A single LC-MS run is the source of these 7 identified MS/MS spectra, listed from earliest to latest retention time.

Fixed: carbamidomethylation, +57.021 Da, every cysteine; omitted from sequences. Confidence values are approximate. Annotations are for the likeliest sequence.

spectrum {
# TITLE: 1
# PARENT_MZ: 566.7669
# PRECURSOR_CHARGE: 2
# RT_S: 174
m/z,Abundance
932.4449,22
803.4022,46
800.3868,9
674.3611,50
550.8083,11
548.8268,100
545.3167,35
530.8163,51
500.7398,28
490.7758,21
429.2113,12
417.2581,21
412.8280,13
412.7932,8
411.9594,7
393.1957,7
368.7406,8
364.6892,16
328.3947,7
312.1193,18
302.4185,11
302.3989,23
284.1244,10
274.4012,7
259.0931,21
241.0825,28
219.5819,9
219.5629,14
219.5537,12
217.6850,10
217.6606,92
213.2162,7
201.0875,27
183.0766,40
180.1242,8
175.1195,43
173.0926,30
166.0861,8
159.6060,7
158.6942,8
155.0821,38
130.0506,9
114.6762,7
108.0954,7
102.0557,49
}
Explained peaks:
* 102.0557 = a1
* 173.0926 = a2
* 175.1195 = y1
* 183.0766 = b2-H2O
* 201.0875 = b2
* 312.1193 = b3-H2O
* 393.1957 = y5-H2O²⁺
* 417.2581 = y2
* 545.3167 = y3
* 674.3611 = y4
* 803.4022 = y5
* 932.4449 = y6
What it could be:
#1 EAEEEQK(+114.04)R (0.99)

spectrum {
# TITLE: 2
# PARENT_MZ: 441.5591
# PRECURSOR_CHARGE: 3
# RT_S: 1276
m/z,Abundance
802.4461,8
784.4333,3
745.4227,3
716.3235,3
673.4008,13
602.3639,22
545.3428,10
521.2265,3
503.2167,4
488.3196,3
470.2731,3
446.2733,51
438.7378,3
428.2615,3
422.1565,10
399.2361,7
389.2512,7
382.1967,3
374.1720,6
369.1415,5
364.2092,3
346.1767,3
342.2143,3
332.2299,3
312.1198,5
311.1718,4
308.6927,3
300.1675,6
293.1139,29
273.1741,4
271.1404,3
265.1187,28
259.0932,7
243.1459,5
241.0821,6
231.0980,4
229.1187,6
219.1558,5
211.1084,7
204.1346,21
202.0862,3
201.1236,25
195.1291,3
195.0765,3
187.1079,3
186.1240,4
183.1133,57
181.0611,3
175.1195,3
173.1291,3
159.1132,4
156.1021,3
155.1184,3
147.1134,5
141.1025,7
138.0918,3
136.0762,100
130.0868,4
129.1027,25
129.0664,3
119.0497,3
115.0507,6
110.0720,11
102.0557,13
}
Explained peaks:
* 102.0557 = a1
* 129.0664 = int AG
* 129.1027 = y1-H2O
* 130.0868 = y1-NH3
* 136.0762 = Imm-Y
* 147.1134 = y1
* 186.1240 = y2-H2O
* 187.1079 = y2-NH3
* 201.1236 = a2
* 204.1346 = y2
* 211.1084 = b2-H2O
* 229.1187 = b2
* 231.0980 = int EE-CO
* 241.0821 = int EE-H2O
* 259.0932 = int EE
* 265.1187 = int YE-CO
* 273.1741 = y4²⁺
* 293.1139 = int YE
* 300.1675 = int K(+114.04)G
* 342.2143 = int VK(+114.04)
* 374.1720 = b3-H2O
* 399.2361 = int GVK(+114.04)
* 422.1565 = int YEE
* 428.2615 = y3-H2O
* 446.2733 = y3
* 470.2731 = int AGVK(+114.04)
* 503.2167 = b4-H2O
* 521.2265 = b4
* 545.3428 = y4
* 602.3639 = y5
* 673.4008 = y6
* 784.4333 = y7-H2O
* 802.4461 = y7
What it could be:
#1 EVYEEAGVK(+114.04)GK (0.99)

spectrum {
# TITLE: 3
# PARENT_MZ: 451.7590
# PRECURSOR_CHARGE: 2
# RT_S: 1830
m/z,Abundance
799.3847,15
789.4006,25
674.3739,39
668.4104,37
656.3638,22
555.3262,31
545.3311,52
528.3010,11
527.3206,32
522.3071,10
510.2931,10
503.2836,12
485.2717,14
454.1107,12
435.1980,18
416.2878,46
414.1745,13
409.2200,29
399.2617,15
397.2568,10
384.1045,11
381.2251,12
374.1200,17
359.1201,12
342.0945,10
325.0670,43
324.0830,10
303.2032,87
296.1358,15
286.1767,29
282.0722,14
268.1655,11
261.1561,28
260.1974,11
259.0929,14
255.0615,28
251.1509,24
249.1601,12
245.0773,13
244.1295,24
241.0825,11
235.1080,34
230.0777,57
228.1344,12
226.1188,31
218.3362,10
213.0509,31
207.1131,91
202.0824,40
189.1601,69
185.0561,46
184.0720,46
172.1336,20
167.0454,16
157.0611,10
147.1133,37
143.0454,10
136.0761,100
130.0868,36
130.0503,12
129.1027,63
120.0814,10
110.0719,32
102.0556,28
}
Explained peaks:
* 110.0719 = Imm-H
* 129.1027 = y1-H2O
* 130.0868 = y1-NH3
* 136.0761 = Imm-Y
* 147.1133 = y1
* 207.1131 = a2
* 235.1080 = b2
* 260.1974 = y2
* 296.1358 = int SAH
* 397.2568 = y3
* 409.2200 = int LSAH
* 555.3262 = y5
* 668.4104 = y6
What it could be:
#1 AYLSAHLK (0.95)

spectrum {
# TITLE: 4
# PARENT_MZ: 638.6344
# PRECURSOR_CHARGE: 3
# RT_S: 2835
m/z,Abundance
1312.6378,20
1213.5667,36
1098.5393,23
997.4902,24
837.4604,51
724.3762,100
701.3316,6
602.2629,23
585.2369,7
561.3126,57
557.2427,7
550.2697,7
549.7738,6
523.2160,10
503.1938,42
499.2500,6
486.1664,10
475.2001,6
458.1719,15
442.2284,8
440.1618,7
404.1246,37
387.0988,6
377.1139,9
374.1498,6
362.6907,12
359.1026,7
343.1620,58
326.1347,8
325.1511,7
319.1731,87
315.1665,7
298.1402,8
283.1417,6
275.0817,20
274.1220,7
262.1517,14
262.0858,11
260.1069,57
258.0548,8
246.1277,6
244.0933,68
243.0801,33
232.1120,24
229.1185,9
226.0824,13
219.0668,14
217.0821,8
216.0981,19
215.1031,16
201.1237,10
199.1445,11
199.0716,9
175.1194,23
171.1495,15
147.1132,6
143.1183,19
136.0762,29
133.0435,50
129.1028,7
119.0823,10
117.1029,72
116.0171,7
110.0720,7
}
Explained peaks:
* 133.0435 = Imm-C(cam)
* 136.0762 = Imm-Y
* 171.1495 = int VV-CO
* 175.1194 = y1
* 199.0716 = int DT-H2O
* 199.1445 = int VV
* 201.1237 = int EV-CO
* 215.1031 = int VD
* 216.0981 = int NE-CO
* 217.0821 = int DT
* 226.0824 = int NE-H2O
* 229.1185 = int EV
* 232.1120 = a2
* 244.0933 = int NE
* 246.1277 = int CL-CO
* 260.1069 = b2
* 262.0858 = int TC
* 262.1517 = y2
* 274.1220 = int CL
* 275.0817 = int CN
* 319.1731 = y3
* 325.1511 = int NEV-H2O
* 343.1620 = int NEV
* 359.1026 = int DTC-H2O
* 362.6907 = y5²⁺
* 374.1498 = b3
* 377.1139 = int DTC
* 404.1246 = int CNE
* 442.2284 = int NEVV
* 475.2001 = a4
* 486.1664 = b4-NH3
* 499.2500 = y7²⁺
* 503.1938 = b4
* 549.7738 = y8²⁺
* 561.3126 = y4
* 585.2369 = b5-NH3
* 602.2629 = b5
* 701.3316 = b6
* 724.3762 = y5
* 837.4604 = y6
* 997.4902 = y7
* 1098.5393 = y8
* 1213.5667 = y9
* 1312.6378 = y10
What it could be:
#1 VCNEVVDTCLYK(+114.04)GSR (0.99)

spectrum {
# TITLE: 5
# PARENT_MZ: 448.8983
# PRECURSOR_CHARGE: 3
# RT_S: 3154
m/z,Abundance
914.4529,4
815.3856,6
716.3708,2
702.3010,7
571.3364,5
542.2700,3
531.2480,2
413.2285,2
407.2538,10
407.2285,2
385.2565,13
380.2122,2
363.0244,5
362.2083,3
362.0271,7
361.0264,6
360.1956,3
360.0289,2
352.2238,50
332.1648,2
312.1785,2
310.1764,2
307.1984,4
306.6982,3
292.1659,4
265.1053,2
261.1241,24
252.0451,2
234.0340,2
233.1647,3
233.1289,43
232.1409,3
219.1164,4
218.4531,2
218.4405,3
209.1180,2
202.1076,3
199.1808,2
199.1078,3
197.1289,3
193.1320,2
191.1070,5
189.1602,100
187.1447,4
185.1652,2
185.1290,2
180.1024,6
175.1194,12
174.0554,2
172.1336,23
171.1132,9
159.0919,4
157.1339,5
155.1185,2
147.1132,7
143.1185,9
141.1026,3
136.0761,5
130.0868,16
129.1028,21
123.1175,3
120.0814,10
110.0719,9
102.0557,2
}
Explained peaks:
* 102.0557 = Imm-E
* 110.0719 = Imm-H
* 143.1185 = a2
* 171.1132 = b2
* 175.1194 = y1
* 312.1785 = y2
* 413.2285 = y3
* 531.2480 = y8²⁺
* 542.2700 = y4
* 702.3010 = y5
* 815.3856 = y6
* 914.4529 = y7
What it could be:
#1 VALM(+15.99)VLCETHR (0.90)

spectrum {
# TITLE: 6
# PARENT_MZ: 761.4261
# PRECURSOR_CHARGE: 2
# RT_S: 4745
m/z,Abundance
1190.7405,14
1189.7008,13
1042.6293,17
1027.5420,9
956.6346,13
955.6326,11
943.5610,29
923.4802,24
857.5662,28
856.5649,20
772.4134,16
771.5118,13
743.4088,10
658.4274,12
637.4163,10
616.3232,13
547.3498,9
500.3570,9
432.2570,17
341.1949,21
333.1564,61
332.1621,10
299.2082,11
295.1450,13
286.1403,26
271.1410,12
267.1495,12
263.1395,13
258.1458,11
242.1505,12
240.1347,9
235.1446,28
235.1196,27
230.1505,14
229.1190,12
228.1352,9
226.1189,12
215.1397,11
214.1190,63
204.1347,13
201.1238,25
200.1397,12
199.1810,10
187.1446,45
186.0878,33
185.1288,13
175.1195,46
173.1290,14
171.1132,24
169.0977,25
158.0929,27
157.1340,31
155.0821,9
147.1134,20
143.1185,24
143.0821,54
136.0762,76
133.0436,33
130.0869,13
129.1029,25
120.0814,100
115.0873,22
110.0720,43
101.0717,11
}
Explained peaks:
* 120.0814 = Imm-F
* 129.1029 = y1-H2O
* 130.0869 = y1-NH3
* 147.1134 = y1
* 158.0929 = a2
* 186.0878 = b2
* 286.1403 = int GDL
* 333.1564 = b3
* 658.4274 = y5
* 771.5118 = y6
* 943.5610 = y8
* 1042.6293 = y9
* 1189.7008 = y10
What it could be:
#1 NAFFVGDLGK(+114.04)IVK (0.99)

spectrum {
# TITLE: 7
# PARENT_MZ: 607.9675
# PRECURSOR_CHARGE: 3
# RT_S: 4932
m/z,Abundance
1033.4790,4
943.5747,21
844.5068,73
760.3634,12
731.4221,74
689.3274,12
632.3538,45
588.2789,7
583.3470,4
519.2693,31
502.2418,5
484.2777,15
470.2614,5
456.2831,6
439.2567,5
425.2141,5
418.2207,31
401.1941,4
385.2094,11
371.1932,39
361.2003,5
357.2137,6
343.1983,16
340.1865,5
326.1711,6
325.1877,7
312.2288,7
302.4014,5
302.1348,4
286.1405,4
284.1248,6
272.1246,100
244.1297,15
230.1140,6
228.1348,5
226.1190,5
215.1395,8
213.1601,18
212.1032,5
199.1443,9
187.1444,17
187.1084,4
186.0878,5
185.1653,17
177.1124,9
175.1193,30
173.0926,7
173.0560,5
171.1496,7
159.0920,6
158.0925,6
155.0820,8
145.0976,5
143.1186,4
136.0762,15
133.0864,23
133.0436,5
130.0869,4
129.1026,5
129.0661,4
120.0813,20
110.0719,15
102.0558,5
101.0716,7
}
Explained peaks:
* 101.0716 = Imm-Q
* 102.0558 = Imm-E
* 120.0813 = Imm-F
* 133.0436 = Imm-C(cam)
* 136.0762 = Imm-Y
* 145.0976 = a2
* 155.0820 = b2-H2O
* 158.0925 = y1-NH3
* 173.0926 = b2
* 175.1193 = y1
* 284.1248 = b3-H2O
* 302.1348 = b3
* 425.2141 = y3
* 588.2789 = y4
* 689.3274 = y5
* 760.3634 = y6
* 1033.4790 = y8
What it could be:
#1 ATELFVQCLATYSYR (0.99)

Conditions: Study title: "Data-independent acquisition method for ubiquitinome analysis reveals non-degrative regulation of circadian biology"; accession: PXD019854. The analysed material came from Homo sapiens. Conditions of this sample: strain: U2OS; material: cells; treatment: MG132 (proteasome inhibitor); dose: 10 µM; time: 4 h; medium: DMEM with 10% fetal bovine serum; extract: diGly (K-ε-GG) antibody enrichment; fraction: pool P2. Digestion protease: trypsin. The instrument in this experiment was Q Exactive; ions were fragmented by HCD.